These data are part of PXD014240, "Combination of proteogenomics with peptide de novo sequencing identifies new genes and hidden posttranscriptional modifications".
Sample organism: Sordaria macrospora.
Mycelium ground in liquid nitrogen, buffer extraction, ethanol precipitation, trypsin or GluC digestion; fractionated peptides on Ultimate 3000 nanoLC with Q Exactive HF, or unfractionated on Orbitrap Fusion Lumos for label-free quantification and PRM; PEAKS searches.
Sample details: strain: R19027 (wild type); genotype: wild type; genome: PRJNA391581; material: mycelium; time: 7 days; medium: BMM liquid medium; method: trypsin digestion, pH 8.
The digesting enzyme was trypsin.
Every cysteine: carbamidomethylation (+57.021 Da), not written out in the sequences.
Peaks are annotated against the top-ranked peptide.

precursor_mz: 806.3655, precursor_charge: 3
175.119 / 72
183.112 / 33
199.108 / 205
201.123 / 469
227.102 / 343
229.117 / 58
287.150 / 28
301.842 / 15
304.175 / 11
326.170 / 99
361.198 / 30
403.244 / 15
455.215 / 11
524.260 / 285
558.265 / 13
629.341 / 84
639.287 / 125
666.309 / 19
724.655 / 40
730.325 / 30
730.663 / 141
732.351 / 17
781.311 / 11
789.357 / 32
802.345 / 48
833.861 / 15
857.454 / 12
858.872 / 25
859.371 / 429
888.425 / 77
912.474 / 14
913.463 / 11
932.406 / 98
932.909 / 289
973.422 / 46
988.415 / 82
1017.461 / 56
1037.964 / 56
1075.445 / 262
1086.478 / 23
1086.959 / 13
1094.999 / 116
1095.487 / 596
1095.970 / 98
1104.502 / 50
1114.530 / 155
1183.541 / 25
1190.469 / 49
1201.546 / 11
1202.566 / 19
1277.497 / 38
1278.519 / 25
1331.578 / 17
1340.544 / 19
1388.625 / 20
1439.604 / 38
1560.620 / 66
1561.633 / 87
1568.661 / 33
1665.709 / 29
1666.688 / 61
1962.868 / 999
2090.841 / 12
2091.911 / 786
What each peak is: y1 = 175.119, y2 = 361.198, y3 = 524.260, y4 = 639.287, y5 = 802.345, y6 = 859.371, y7 = 988.415, y8 = 1075.445, y9 = 1190.469, y10 = 1277.497, y12 = 1560.620, y13^2 = 858.872, y14^2 = 932.406, y15 = 1962.868, y16 = 2091.911, y17^2 = 1094.999, y17^3 = 730.325, b2 = 229.117, b3 = 326.170, b4 = 455.215, b7 = 857.454, y15-17^2 = 973.422, y17-17^2 = 1086.478, a2 = 201.123, internal PE-28 = 199.108, internal PE = 227.102, internal FR = 304.175, internal VFR = 403.244, internal PEVFR = 629.341, y12 isotope = 1561.633
Call: DLPEVFRPWSDSEGYDYWR
Estimated confidence: confident, 99%
Next best: -
Chemical formula: C112H149N27O34
Calculated mass: 2416.0760 Da
Mass error: -0.6 ppm
Share of listed intensity explained: 71%
Bond coverage: 16 of 18
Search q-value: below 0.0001
Protein's organism: Sordaria macrospora
Neutral mass: 2416.075 Da